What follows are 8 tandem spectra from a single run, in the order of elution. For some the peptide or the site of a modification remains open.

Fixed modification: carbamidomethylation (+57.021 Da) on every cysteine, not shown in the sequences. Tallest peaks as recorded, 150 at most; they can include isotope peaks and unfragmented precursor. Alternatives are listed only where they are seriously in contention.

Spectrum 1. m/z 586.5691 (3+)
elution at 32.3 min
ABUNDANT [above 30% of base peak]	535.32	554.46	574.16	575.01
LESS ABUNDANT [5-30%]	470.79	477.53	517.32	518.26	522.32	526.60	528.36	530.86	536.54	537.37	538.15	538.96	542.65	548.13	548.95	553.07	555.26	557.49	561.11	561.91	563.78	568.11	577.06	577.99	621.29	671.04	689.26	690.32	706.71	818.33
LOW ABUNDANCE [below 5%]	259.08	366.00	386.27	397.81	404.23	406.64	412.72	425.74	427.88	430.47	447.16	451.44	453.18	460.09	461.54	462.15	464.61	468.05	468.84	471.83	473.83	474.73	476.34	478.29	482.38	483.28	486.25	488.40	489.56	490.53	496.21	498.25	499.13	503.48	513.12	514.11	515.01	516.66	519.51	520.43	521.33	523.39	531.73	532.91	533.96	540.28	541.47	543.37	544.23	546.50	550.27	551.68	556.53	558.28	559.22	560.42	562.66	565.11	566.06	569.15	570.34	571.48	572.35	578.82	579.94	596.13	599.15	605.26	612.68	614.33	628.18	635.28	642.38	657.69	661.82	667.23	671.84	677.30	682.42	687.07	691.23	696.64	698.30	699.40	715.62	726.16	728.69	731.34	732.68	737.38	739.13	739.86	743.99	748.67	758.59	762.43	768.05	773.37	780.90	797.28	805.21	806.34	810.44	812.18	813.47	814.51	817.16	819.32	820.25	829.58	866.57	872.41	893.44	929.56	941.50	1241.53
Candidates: {"RS[+79.9663]SSAENQEGDPGTDK": "35%", "RSS[+79.9663]SAENQEGDPGTDK": "35%", "RSSS[+79.9663]AENQEGDPGTDK": "30%"}
Assigned peaks, taking the likeliest candidate:
b(8) 2+: 470.79
y(9) 2+: 473.83
b(9)-H3PO4 2+: 486.25
b(4): 498.25
y(5): 517.32
y(5) 13C: 518.26
y(10) 2+: 530.86
b(9) 2+: 535.32
b(10) 2+: 563.78
y(7): 689.26
y(7) 13C: 690.32
b(7): 812.18
y(8): 818.33
y(8) 13C: 819.32

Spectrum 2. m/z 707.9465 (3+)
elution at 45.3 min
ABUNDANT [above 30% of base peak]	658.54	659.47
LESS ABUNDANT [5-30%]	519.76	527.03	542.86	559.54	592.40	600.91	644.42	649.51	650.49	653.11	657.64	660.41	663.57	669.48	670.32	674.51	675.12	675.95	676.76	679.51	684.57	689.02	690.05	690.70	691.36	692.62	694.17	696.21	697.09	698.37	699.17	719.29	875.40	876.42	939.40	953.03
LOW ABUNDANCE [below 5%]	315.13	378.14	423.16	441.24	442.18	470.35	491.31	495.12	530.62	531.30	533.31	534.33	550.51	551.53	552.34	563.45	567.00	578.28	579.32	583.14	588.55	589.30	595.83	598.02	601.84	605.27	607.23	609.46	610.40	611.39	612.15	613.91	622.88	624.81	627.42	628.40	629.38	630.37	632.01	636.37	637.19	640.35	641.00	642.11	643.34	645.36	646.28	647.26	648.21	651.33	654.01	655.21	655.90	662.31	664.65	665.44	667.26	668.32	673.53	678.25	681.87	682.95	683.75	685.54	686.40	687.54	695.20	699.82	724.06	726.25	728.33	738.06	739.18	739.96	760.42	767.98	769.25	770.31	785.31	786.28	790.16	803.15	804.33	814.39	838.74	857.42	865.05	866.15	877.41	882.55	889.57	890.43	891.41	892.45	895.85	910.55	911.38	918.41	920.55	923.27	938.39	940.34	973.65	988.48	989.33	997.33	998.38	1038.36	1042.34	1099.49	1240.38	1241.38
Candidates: {"EGASSS[+79.9663]EPNVSDYNSDNAAK": "45%", "EGASS[+79.9663]SEPNVSDYNSDNAAK": "20%", "EGAS[+79.9663]SSEPNVSDYNSDNAAK": "20%", "EGASSSEPNVS[+79.9663]DYNSDNAAK": "5%"}
Assigned peaks, taking the likeliest candidate:
b(10) 2+: 519.76
y(6): 605.27
y(12) 2+: 649.51
y(13)-H2O 2+: 689.02
y(7): 719.29
b(9) or b(19)-H3PO4 2+: 939.40
b(10): 1038.36
b(12): 1240.38
b(12) 13C: 1241.38

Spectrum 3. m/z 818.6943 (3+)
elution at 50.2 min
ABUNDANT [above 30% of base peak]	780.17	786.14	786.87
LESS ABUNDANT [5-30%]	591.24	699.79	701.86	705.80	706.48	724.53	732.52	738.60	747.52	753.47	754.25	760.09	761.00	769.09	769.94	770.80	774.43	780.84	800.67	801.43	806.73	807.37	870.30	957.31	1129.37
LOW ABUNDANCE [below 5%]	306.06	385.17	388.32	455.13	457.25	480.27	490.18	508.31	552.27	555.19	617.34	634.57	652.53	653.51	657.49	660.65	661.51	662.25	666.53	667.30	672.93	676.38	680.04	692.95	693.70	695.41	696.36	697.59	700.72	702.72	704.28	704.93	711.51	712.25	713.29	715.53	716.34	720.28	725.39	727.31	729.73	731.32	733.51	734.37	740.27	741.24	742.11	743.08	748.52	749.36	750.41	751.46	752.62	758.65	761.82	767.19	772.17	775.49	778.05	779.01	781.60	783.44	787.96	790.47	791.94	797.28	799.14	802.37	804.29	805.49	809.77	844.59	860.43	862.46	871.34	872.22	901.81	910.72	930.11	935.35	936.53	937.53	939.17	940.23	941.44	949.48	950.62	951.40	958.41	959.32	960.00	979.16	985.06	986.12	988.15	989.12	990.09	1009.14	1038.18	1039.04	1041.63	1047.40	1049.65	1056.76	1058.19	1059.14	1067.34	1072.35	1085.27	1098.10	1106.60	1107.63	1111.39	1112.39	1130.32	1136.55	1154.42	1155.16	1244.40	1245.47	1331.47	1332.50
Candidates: {"LQHTGPADDGATRS[+79.9663]PSIDS[+79.9663]IQK": "50%", "LQHTGPADDGATRSPS[+79.9663]IDS[+79.9663]IQK": "20%", "LQHTGPADDGATRS[+79.9663]PS[+79.9663]IDSIQK": "20%", "LQHTGPADDGAT[+79.9663]RSPSIDS[+79.9663]IQK": "5%"}
Assigned peaks, taking the likeliest candidate:
y(4): 555.19
b(14)-H3PO4 2+: 695.41
y(13)-H3PO4 2+: 711.51
y(20) 3+: 738.60
y(14)-H3PO4 2+: 769.09
y(6): 783.44
p-H3PO4 3+: 786.14
y(7): 870.30
y(7) 13C: 871.34
b(9): 935.35
y(18)-H3PO4 2+: 939.17
y(18) 2+: 988.15
y(20)-H3PO4 2+: 1058.19

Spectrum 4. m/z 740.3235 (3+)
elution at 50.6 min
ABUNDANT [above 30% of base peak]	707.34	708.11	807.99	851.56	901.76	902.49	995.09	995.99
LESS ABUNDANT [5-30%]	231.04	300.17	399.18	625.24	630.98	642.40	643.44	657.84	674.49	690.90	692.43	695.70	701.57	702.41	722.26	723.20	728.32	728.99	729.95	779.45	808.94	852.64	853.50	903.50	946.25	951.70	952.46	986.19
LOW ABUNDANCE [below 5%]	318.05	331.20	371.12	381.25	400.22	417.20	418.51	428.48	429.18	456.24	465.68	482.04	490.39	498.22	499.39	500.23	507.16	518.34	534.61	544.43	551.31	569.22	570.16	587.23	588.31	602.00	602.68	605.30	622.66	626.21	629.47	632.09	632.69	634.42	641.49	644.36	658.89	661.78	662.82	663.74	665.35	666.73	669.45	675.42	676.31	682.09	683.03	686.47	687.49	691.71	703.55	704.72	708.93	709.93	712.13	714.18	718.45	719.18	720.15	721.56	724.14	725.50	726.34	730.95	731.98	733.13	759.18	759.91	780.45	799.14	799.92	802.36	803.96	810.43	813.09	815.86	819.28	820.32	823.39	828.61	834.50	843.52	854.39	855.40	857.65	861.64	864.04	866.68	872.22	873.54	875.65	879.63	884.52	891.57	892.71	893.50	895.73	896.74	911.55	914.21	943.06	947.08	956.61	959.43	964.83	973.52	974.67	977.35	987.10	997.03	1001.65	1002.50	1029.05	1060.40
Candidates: {"TESVTSGPLS[+79.9663]PEGSPSKS[+79.9663]PSK": "45%", "TESVTSGPLSPEGS[+79.9663]PSKS[+79.9663]PSK": "40%", "something else": "15%"}
Assigned peaks, taking the likeliest candidate:
b(2): 231.04
b(3): 318.05
b(4)-H2O: 399.18
b(4): 417.20
y(4): 498.22
b(5)-H2O: 500.23
b(5): 518.34
b(6)-H2O: 587.23
b(6)-H2O 13C: 588.31
b(6): 605.30
y(19)-H2O 3+: 657.84
y(12) 2+: 674.49
p-H3PO4 3+: 707.34
y(13)-NH3 2+ or y(13)-H2O 2+: 722.26
y(14) 2+: 779.45
y(15) 2+: 807.99
y(16) 2+: 851.56
y(17) 2+: 901.76
y(19)-H3PO4 2+: 946.25
y(18) 2+: 951.70
y(19)-H2O 2+: 986.19
y(19) 2+: 995.09

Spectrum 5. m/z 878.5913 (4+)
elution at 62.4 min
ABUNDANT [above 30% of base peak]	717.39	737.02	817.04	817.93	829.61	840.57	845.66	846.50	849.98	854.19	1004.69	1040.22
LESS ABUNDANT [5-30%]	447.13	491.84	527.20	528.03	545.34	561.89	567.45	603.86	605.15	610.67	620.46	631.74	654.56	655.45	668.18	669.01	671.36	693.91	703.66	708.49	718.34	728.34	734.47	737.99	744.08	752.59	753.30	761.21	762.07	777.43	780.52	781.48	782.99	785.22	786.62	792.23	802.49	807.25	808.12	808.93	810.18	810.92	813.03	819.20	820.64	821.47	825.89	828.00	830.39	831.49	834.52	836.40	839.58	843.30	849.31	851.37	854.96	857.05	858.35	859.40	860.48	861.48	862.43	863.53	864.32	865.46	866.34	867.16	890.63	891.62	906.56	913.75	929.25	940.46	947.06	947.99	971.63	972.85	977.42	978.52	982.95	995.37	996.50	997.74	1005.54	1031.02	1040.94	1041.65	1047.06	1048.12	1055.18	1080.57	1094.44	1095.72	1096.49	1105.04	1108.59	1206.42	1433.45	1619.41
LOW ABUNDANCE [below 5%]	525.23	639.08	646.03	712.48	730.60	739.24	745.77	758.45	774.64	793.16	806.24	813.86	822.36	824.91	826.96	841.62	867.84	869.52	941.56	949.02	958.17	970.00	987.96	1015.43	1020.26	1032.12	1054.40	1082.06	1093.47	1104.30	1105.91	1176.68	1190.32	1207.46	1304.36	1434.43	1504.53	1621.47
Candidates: {"VPTEEEDGS[+79.9663]S[+79.9663]LEADMECPNQRPTESSDVDK": "50%", "VPT[+79.9663]EEEDGSS[+79.9663]LEADMECPNQRPTESSDVDK": "20%", "VPT[+79.9663]EEEDGS[+79.9663]SLEADMECPNQRPTESSDVDK": "15%"}
Assigned peaks, taking the likeliest candidate:
y(5)-H2O: 545.34
y(10) 2+: 567.45
y(16) 3+ or y(11) 2+: 631.74
y(18) 3+: 693.91
b(12) 2+: 717.39
y(19) 3+ or y(13) 2+: 737.02
y(14) 2+: 817.04
p-H3PO4 4+: 854.19
b(16) 2+: 940.46
y(16) 2+: 947.06
y(9): 977.42
y(9) 13C: 978.52
y(17) 2+: 1004.69
y(18) 2+: 1040.22
b(10)-H3PO4: 1093.47
b(11)-H3PO4: 1206.42
b(11)-H3PO4 13C: 1207.46
b(11): 1304.36
b(12): 1433.45
b(12) 13C: 1434.43
b(13): 1504.53
b(14): 1619.41

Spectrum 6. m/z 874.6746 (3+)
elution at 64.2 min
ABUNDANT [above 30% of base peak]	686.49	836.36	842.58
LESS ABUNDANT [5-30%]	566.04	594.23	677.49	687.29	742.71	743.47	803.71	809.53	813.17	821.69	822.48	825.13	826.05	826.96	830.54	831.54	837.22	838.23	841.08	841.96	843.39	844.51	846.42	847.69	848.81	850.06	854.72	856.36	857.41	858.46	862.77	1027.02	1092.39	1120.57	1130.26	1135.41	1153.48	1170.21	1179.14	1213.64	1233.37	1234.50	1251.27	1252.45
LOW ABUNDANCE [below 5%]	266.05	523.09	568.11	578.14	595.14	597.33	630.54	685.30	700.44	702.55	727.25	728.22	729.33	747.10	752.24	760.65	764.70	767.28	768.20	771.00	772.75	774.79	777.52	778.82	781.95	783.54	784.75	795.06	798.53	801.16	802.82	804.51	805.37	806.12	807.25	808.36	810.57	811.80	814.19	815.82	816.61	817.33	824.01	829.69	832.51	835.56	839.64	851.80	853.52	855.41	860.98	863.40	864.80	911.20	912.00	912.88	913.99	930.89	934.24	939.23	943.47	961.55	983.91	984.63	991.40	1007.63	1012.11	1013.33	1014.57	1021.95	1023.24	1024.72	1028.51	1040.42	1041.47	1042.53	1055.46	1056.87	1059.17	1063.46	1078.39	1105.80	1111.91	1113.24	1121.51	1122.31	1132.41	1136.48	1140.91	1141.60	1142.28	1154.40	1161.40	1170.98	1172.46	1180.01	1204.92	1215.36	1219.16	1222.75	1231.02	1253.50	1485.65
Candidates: {"TLSQS[+79.9663]SES[+79.9663]GTLPSGPPGHTM[+15.9949]EVSC": "40%", "TLSQSS[+79.9663]ES[+79.9663]GTLPSGPPGHTM[+15.9949]EVSC": "15%", "TLSQS[+79.9663]SESGT[+79.9663]LPSGPPGHTM[+15.9949]EVSC": "10%", "TLS[+79.9663]QSSES[+79.9663]GTLPSGPPGHTM[+15.9949]EVSC": "5%", "something else": "30%"}
Assigned peaks, taking the likeliest candidate:
y(13) 2+: 686.49
b(7): 813.17
b(7) 13C: 814.19
p-H3PO4 3+: 841.96
y(17)-H3PO4 2+: 856.36
b(9)-H3PO4: 939.23
y(10): 1130.26
b(22) 2+: 1179.14
b(11): 1251.27
b(11) 13C: 1252.45

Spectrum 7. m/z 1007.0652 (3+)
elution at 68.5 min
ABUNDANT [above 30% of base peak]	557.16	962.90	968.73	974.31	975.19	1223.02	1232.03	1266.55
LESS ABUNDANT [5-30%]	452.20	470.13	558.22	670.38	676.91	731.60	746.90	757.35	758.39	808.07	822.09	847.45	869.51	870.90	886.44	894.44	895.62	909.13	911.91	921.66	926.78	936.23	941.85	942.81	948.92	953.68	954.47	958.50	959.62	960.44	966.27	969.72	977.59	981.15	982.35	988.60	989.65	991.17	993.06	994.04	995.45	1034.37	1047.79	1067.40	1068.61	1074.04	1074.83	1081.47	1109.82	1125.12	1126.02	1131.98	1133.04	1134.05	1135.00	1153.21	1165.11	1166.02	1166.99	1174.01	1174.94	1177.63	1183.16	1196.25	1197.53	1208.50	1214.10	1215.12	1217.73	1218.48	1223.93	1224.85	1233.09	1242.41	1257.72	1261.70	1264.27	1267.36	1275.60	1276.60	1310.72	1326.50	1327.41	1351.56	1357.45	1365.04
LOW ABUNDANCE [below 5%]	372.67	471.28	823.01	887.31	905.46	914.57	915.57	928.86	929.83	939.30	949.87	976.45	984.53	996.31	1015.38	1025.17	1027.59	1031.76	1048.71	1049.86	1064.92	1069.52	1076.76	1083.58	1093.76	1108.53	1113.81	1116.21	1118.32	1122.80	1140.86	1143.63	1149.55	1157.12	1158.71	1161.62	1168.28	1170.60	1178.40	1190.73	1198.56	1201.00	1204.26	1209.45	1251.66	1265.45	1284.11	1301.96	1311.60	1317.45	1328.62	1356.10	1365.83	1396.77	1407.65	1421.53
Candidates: {"DHFPIEEAEEEDTS[+79.9663]S[+79.9663]QEESISPTPR": "35%", "DHFPIEEAEEEDT[+79.9663]SS[+79.9663]QEESISPTPR": "30%", "DHFPIEEAEEEDT[+79.9663]S[+79.9663]SQEESISPTPR": "20%"}
Assigned peaks, taking the likeliest candidate:
y(4): 470.13
y(4) 13C: 471.28
y(5): 557.16
y(5) 13C: 558.22
y(6): 670.38
y(7): 757.35
y(7) 13C: 758.39
y(8): 886.44
y(8) 13C: 887.31
y(15) 2+: 911.91
y(24) 3+: 968.73
p-H3PO4 3+: 974.31
y(9): 1015.38
b(17) 2+ or y(18)-H2O 2+: 1067.40
b(18) 2+ or y(19)-H2O 2+: 1131.98
y(10): 1143.63
b(20)-H3PO4 2+: 1183.16
b(10): 1197.53
b(10) 13C: 1198.56
b(20)-H2O 2+: 1223.02
b(20) 2+: 1232.03
y(22)-H3PO4 2+ or y(21) 2+: 1261.70
b(21)-H2O 2+: 1266.55
b(21) 2+: 1275.60
y(22) 2+ or y(11): 1310.72
b(11): 1326.50
b(11) 13C: 1327.41

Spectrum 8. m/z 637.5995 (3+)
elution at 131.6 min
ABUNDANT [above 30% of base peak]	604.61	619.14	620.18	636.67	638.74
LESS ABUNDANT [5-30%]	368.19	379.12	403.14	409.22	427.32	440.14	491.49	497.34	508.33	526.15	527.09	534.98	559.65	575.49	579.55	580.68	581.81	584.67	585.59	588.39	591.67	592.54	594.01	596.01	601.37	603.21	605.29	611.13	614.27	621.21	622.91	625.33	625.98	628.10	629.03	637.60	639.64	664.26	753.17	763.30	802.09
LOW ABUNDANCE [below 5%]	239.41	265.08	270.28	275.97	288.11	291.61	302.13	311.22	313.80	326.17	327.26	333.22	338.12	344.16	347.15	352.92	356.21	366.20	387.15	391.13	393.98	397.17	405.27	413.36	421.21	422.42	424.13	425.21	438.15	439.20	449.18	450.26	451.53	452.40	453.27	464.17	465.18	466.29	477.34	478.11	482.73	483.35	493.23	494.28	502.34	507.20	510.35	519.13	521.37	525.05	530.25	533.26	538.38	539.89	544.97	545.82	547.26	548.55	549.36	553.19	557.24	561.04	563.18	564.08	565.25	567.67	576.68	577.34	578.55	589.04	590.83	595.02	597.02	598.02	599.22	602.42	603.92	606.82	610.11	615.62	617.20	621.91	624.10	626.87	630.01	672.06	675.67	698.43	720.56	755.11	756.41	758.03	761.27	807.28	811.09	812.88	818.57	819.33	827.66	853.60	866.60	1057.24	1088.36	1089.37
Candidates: {"DCSYGAVTS[+79.9663]PTSTLESR": "60%", "DCSYGAVT[+79.9663]SPTSTLESR": "25%", "something else": "15%"}
Assigned peaks, taking the likeliest candidate:
b(2): 275.97
y(3): 391.13
b(4): 526.15
b(10) 2+: 559.65
b(5)-H2O: 565.25
b(11)-H2O 2+: 601.37
b(7): 753.17

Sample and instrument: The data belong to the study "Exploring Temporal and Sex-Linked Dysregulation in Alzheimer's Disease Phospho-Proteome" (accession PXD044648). Material from Mus musculus was analysed. Global hippocampal phosphoproteome profiling of the 5XFAD familial Alzheimer's disease mouse model versus wild-type mice across three ages (three, six and nine months) with equal numbers of males and females. These runs belong to the nine-month time point. Recorded for this sample: material: hippocampus; time: 9 months of age; extract: TiO2-enriched phosphopeptides. Enzyme: trypsin. Instrument and fragmentation method: LTQ Orbitrap Elite, CID. Fragment tolerance: 0.5 m/z.